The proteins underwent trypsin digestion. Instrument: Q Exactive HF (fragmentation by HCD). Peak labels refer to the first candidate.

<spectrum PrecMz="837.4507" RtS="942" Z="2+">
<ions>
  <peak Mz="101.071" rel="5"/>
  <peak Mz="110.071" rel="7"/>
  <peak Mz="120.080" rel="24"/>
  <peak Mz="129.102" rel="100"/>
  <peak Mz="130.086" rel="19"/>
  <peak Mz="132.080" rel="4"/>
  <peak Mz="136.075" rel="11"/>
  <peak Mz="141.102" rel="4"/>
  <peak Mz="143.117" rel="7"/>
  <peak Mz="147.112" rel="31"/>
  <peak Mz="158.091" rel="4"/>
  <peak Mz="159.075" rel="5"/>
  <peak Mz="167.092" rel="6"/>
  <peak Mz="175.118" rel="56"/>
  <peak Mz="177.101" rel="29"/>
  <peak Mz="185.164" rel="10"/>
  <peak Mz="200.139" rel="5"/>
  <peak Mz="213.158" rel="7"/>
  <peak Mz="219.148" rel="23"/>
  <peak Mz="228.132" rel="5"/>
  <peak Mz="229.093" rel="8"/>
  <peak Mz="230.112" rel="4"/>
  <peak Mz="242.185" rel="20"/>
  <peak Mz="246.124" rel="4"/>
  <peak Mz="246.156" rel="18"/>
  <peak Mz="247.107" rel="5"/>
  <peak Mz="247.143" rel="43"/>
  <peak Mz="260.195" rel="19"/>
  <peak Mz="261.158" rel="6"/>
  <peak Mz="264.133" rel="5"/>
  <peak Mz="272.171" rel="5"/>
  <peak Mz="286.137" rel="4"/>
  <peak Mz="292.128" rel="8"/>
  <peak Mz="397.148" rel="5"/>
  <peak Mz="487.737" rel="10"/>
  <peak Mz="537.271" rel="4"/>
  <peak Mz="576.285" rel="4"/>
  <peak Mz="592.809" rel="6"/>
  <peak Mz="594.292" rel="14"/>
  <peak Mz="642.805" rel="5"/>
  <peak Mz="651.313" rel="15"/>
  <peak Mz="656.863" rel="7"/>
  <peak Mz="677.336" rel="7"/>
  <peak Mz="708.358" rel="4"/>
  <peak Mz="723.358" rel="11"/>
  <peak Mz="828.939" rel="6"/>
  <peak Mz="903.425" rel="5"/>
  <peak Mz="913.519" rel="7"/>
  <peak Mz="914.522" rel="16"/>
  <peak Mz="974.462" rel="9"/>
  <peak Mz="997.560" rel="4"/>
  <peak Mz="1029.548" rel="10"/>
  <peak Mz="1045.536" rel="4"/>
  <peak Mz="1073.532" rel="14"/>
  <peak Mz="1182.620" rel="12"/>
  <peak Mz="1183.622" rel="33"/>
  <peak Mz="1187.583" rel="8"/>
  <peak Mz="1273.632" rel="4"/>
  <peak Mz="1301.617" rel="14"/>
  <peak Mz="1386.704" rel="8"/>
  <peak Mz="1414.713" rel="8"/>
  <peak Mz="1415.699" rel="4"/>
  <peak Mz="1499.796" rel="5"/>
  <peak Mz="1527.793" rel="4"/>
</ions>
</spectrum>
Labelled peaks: 147.11 -> y1 +K, 260.20 -> y2 +L, 997.56 -> y9, 292.13 -> b2 +(cam)-FS, 677.34 -> b5 +TQR, 903.43 -> b7 +PE, 974.46 -> b8 +A, 487.74 -> b8²⁺, 1073.53 -> b9 +V, 537.27 -> b9²⁺, 1187.58 -> b10 +N, 594.29 -> b10²⁺, 1301.62 -> b11 +N, 651.31 -> b11²⁺, 1414.71 -> b12 +L, 1527.79 -> b13 +L, 129.10 -> y1-H2O, 130.09 -> y1-NH3, 242.19 -> y2-H2O, 642.81 -> b11-NH3²⁺, 177.10 -> a1, 264.13 -> a2, 1045.54 -> a9, 1386.70 -> a12, 1499.80 -> a13, 828.94 -> precursor-NH3²⁺, 101.07 -> imm(Q), 120.08 -> imm(F)
Assignment: (cam)-FSTQRPEAVNNLLK (0.55)